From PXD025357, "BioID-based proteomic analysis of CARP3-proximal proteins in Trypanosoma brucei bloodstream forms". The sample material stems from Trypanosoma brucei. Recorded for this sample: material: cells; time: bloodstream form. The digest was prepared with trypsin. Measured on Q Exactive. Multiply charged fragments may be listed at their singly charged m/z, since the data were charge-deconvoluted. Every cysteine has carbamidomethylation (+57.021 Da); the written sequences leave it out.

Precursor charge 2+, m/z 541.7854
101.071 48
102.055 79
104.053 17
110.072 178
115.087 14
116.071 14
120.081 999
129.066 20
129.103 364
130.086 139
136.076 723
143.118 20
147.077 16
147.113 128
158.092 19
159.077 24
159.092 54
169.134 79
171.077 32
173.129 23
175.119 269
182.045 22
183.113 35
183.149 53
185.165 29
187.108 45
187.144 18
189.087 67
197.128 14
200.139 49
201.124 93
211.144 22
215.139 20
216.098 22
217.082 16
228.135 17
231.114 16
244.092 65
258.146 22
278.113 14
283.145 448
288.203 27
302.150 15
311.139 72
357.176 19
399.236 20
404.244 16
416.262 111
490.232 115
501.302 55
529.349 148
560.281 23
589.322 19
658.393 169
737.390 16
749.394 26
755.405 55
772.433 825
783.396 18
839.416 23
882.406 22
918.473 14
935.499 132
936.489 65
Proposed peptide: FYNEIQLR - high
Modifications: none | Chemical formula: C50H75N13O14 | Calculated mass: 1081.5556 Da | Precursor mass error: +0.6 ppm | From protein: Protein transport protein SEC23 (Tb08.10J17.780, Q580Y6) | Observed mass: 1081.556 Da | Stretches of unproven order: none
Identified fragments: 175.119 y1; 288.203 y2; 416.262 y3; 529.349 y4; 658.393 y5; 772.433 y6; 935.499 y7; 311.139 b2; 158.092 y1-NH3; 399.236 y3-NH3; 755.405 y6-NH3; 918.473 y7-NH3; 283.145 a2; 216.098 internal NE-CO; 244.092 internal NE; 278.113 internal YN; 357.176 internal NEI; 101.071 Q immonium; 102.055 E immonium; 120.081 F immonium; 136.076 Y immonium